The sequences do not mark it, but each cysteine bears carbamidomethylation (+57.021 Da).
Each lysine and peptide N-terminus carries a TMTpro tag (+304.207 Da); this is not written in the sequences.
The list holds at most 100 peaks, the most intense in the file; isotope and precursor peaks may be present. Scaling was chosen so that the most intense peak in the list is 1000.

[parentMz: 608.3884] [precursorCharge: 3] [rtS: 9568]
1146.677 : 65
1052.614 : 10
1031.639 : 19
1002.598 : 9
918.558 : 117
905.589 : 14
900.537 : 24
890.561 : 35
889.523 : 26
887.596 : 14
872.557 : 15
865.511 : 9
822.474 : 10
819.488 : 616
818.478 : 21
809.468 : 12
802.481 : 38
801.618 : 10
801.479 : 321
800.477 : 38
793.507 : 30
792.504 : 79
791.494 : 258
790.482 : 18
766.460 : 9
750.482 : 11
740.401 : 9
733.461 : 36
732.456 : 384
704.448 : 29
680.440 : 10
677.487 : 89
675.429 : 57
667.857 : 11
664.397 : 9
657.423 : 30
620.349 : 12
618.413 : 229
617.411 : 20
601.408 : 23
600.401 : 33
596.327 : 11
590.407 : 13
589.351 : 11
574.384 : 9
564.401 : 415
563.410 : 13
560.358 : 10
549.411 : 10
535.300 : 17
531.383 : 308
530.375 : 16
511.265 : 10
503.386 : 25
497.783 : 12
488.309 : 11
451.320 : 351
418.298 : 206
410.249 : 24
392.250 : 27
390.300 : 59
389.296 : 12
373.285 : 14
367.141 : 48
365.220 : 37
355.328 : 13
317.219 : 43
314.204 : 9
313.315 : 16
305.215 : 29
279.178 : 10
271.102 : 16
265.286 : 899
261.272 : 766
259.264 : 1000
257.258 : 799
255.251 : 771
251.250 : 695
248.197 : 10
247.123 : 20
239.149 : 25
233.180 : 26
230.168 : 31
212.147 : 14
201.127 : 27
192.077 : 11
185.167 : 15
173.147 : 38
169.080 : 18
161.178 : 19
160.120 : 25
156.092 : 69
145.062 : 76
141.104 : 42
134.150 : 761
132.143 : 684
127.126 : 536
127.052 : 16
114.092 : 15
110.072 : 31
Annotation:
127.126,reporter
132.143,reporter
134.150,reporter
305.215,intact tag
390.300,a_1
418.298,b_1
451.320,y_1
503.386,a_2
531.383,b_2
564.401,y_2
600.401,b_3-H2O
601.408,b_3-H2O 13C
618.413,b_3
657.423,b_4-H2O
675.429,b_4
677.487,y_3
732.456,b_5
733.461,b_5 13C
791.494,a_6
792.504,a_6 13C
793.507,a_6 13C2
801.479,b_6-H2O
802.481,b_6-H2O 13C
819.488,b_6
887.596,y_5-H2O
890.561,a_7
900.537,b_7-H2O
905.589,y_5
918.558,b_7
1031.639,b_8
1146.677,b_9
Peptide: LLSGGSVLDIIK
Probability correct: 99%
Modifications: only the fixed ones
Monoisotopic mass: 1822.1425 Da
Share of listed intensity explained: 49%
Bond coverage: 11 of 11
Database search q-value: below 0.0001
Measured neutral mass: 1822.143 Da

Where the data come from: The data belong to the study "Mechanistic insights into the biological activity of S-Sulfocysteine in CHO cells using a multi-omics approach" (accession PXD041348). Sample organism: Cricetulus griseus. Experimental condition: run type: fraction series; strain: CHO-K1 GS; material: cells; extract: tryptic peptides, high pH reversed-phase fraction; fraction: fraction 4. The sample was digested using trypsin. MS/MS acquired on timsTOF Pro.